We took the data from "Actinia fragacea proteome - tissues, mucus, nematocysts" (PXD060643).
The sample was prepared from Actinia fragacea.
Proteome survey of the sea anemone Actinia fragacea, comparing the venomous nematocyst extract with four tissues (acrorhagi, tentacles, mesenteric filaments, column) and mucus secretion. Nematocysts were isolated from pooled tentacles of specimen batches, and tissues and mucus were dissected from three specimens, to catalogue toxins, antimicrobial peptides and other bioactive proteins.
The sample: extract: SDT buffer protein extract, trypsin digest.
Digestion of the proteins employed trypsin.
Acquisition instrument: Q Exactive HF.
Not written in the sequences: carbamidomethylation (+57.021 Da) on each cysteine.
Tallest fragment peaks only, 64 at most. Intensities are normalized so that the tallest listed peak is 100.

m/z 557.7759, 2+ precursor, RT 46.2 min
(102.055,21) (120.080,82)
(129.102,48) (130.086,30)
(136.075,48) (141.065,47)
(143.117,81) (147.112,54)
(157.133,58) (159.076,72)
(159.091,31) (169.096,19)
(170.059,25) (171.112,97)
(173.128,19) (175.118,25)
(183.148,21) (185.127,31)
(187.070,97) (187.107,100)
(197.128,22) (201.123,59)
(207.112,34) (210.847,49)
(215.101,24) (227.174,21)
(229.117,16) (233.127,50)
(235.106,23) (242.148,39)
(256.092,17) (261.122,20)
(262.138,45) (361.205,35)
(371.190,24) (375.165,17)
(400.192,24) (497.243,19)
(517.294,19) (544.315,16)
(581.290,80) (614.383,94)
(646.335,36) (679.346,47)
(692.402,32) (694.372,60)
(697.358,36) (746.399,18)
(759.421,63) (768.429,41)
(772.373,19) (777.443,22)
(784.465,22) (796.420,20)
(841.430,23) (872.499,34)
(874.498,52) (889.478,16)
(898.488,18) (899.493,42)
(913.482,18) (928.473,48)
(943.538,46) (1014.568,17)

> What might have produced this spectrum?
GESFLGYVDK - 99%

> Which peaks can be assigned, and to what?
b2 187.070, imm. F 120.080, y5 581.290, a2 159.076, y6 694.372, y1 147.112, y8 928.473, imm. Y 136.075, y1-H2O 129.102, y2 262.138, y3 361.205, y1-NH3 130.086, imm. E 102.055, b3-H2O 256.092
Likely also present: VAAIIEQLEK, charge 2, m/z 557.33; its peaks: b2 171.112, b3 242.148, y4 517.294, y5 646.335, y6 759.421, y7 872.499, y8 943.538